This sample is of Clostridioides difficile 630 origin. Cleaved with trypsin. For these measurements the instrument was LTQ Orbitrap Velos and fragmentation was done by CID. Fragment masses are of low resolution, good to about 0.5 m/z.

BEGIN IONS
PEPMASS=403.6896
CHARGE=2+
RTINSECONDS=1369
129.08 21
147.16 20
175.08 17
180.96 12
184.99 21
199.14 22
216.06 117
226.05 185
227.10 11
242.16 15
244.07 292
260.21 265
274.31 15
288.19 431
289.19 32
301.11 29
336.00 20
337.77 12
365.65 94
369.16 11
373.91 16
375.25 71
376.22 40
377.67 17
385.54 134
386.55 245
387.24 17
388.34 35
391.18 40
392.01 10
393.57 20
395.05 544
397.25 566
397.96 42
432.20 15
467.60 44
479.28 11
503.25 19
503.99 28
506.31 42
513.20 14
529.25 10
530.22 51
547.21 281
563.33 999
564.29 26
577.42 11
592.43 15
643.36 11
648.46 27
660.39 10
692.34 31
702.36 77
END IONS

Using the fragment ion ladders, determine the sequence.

The neutral mass of the precursor (m/z 403.6896, 2+) is 805.365 Da.

y ladder, starting at 19.018 for water plus a proton, read from the C-terminus:
y1 147.16: +128.14 = K/Q
y2 260.21: +113.05 = L/I
y3 375.25: +115.04 = D
y4 506.31: +131.06 = M
y5 563.33: +57.02 = G
y6 692.34: +129.01 = E
Going from the last y ion to the whole peptide (MH+): 114.03 = N

The b series goes from the N-terminus, and its starting value is a proton (1.007):
b2 244.07: +243.06 = possibly D + K/Q, or E + N, or G + W, or R + S
b3 301.11: +57.04 = G
b5 547.21: +246.10 = possibly D + M, or F + V, or M(+15.99) + V
Difference between MH+ less water and the last b ion: 241.15 = possibly K/Q + L/I

So the match is NEGMDLK, and its mass works out to 805.364 Da. The steps do not tell L from I or K from Q, so the letters chosen there are not shown by the ladders.

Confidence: confident, 99%
Matched peaks: y_1-H2O at 129.08, y_1 at 147.16, a_2 at 216.06, b_2-H2O at 226.05, b_2 at 244.07, y_2 at 260.21, b_3 at 301.11, y_3 at 375.25, parent-H2O^2+ at 395.05, y_4 at 506.31, b_5-NH3 at 530.22, b_5 at 547.21, y_5 at 563.33, y_5 13C at 564.29, y_6 at 692.34